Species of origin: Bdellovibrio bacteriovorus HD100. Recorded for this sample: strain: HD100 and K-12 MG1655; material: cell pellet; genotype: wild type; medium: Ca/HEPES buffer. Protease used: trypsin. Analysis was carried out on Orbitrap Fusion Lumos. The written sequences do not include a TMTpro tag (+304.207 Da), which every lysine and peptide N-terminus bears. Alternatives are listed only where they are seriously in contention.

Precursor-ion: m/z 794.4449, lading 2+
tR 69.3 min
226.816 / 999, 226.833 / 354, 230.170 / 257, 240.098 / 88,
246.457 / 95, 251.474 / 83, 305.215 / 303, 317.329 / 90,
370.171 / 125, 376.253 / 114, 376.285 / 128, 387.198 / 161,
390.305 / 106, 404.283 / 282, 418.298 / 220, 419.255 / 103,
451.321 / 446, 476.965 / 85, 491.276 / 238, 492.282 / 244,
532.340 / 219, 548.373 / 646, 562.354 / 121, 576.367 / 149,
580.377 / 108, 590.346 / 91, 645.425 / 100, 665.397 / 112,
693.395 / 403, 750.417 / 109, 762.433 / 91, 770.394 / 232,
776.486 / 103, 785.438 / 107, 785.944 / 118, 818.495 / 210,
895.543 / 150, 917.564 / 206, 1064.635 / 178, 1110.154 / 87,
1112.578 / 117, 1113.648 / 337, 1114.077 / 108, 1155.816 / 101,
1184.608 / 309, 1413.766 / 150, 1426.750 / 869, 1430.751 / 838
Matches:
#1 VTALEVFHPDR [0.99]
Modifications: only the fixed ones; Monoisotopic mass: 1586.8741 Da; Precursor mass error: +0.7 ppm; Bonds covered: 7 of 10; Measured neutral mass: 1586.875 Da
Fragment ions:
226.816 / 999 unassigned, 226.833 / 354 unassigned, 230.170 / 257 unassigned, 240.098 / 88 unassigned,
246.457 / 95 unassigned, 251.474 / 83 unassigned, 305.215 / 303 cleaved tag, 317.329 / 90 unassigned,
370.171 / 125 y3-NH3, 376.253 / 114 unassigned, 376.285 / 128 a1, 387.198 / 161 y3,
390.305 / 106 unassigned, 404.283 / 282 b1, 418.298 / 220 unassigned, 419.255 / 103 unassigned,
451.321 / 446 unassigned, 476.965 / 85 unassigned, 491.276 / 238 unassigned, 492.282 / 244 unassigned,
532.340 / 219 unassigned, 548.373 / 646 a3, 562.354 / 121 unassigned, 576.367 / 149 b3,
580.377 / 108 unassigned, 590.346 / 91 unassigned, 645.425 / 100 unassigned, 665.397 / 112 unassigned,
693.395 / 403 unassigned, 750.417 / 109 unassigned, 762.433 / 91 unassigned, 770.394 / 232 y6,
776.486 / 103 unassigned, 785.438 / 107 prec-H2O++, 785.944 / 118 prec-H2O++ 13C, 818.495 / 210 b5,
895.543 / 150 unassigned, 917.564 / 206 b6, 1064.635 / 178 b7, 1110.154 / 87 unassigned,
1112.578 / 117 unassigned, 1113.648 / 337 unassigned, 1114.077 / 108 unassigned, 1155.816 / 101 unassigned,
1184.608 / 309 y10, 1413.766 / 150 b10, 1426.750 / 869 unassigned, 1430.751 / 838 unassigned